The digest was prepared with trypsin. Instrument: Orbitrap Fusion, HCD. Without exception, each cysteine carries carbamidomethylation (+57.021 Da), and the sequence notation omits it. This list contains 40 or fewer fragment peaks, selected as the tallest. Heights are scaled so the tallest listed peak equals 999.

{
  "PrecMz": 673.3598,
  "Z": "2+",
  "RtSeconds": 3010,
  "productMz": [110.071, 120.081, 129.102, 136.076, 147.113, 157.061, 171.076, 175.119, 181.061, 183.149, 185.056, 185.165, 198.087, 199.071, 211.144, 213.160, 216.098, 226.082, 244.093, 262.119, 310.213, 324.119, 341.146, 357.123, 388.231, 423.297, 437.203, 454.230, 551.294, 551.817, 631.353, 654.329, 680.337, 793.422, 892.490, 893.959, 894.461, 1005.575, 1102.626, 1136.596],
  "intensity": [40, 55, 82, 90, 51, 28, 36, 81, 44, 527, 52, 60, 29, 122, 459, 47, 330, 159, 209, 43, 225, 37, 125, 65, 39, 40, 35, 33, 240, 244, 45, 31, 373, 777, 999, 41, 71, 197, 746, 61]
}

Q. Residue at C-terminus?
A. Arginine, symbol R.

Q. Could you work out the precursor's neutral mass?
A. Neutral mass: 1344.705 Da; formula: (m/z − 1.00728) × 2.

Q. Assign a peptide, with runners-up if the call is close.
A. NEPIVLEYNVR
Probability correct: 0.99

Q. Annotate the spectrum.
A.
136.076	Imm-Y
175.119	y1
183.149	int. PI-CO
185.165	int. IV-CO
211.144	int. PI
213.160	int. IV
216.098	a2
226.082	b2-H2O
244.093	b2
310.213	int. PIV
324.119	b3-NH3
341.146	b3
388.231	y3
423.297	int. PIVL
437.203	b4-NH3
454.230	b4
551.294	y4
551.817	y9^2
680.337	y5
793.422	y6
892.490	y7
1005.575	y8
1102.626	y9

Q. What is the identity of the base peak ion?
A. m/z 892.490 is labelled y7, which refers to the last 7 residues (VLEYNVR), charge 1+.